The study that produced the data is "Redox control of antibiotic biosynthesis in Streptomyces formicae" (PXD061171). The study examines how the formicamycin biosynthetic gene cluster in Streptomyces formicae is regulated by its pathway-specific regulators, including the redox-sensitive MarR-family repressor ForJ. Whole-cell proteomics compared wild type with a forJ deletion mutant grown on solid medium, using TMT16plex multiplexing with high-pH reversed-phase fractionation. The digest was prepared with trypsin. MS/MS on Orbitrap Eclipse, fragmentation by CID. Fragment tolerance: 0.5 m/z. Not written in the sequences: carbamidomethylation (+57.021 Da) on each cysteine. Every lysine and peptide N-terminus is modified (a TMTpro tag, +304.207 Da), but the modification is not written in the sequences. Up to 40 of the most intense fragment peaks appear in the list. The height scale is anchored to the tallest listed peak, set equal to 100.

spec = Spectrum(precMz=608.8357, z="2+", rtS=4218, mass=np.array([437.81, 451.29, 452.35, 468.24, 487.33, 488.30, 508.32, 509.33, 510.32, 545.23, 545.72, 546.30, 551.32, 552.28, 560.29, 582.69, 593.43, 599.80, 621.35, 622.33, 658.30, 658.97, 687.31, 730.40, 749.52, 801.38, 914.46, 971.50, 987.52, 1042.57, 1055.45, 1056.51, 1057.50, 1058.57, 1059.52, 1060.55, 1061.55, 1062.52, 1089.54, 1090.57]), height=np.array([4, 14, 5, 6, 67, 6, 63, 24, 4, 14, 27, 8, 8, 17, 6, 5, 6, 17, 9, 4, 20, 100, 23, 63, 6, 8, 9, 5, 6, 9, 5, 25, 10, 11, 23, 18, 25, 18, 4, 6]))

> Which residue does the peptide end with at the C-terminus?
R = arginine.

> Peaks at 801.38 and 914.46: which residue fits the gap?
Delta = 113.08; match: leucine or isoleucine (L/I) (residue mass 113.08).

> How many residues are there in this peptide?
The peptide is 8 residues long.

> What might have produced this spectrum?
YFDALGAR
Confidence: firm
Other contenders: n/a

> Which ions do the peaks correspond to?
487.33 is y(5) | 730.40 is b(3) | 599.80 is p-H2O 2+ | 1042.57 is b(7) | 914.46 is b(5) | 801.38 is b(4) | 488.30 is y(5) 13C | 749.52 is y(7) | 468.24 is b(1) | 971.50 is b(6)

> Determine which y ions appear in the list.
y5 and y7.

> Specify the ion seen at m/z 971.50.
The ion at m/z 971.50 is b(6), corresponding to the first 6 residues (YFDALG), charge 1+.

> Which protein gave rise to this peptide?
Uncharacterized protein (KY5_5567, A0A291QGL7), residues 93 to 100.